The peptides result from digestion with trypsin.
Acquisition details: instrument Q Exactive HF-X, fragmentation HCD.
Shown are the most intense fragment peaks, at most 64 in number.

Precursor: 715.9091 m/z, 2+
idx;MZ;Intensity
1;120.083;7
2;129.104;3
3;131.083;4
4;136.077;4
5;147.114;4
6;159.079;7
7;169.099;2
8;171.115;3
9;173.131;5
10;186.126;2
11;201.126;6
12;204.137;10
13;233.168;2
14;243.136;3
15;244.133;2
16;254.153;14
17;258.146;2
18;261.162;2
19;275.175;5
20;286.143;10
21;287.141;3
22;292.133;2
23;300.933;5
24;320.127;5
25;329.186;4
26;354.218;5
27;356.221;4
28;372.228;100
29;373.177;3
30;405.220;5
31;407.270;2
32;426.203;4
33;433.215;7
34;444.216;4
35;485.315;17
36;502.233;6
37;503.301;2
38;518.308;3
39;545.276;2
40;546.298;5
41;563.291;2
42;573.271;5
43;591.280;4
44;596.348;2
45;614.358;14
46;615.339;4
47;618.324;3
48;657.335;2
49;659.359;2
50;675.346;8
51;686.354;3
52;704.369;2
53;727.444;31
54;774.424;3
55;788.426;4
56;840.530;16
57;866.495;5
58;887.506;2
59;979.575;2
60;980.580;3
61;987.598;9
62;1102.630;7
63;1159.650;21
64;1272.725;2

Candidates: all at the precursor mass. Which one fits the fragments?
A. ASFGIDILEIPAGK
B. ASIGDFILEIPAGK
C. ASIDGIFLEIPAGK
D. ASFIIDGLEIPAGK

(B)
Matched b and y ions per candidate: 12 for A, 17 for B, 13 for C and 10 for D.

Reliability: 99%
Annotation: y4 (372.228), y7 (727.444), y11 (1159.650), y5 (485.315), y8 (840.530), b3-H2O (254.153), y6 (614.358), y2 (204.137), int IGD (286.143), y9 (987.598), int IGDF (433.215), y10 (1102.630), Imm-F (120.083), b2 (159.079), int SI (201.126), int SI-CO (173.131), int GDF (320.127), y4-H2O (354.218), b6-H2O (573.271), y3 (275.175), b5 (444.216), b5-H2O (426.203), y1 (147.114), b6 (591.280), a2 (131.083), b4 (329.186), int ILE (356.221), int SIGD (373.177), y1-H2O (129.104), int IG (171.115), b7-H2O (686.354), int LE (243.136), y3-NH3 (258.146), b7 (704.369), int FI (261.162), int FI-CO (233.168), int PA (169.099), y2-H2O (186.126), y6-H2O (596.348), y12 (1272.725)
Apparently also in the isolation window: ATNYLSAGMIFLK, 2+, precursor 714.89. Ions: b3 (287.141), y3 (407.270), b5 (563.291), y8 (866.495), y9 (979.575)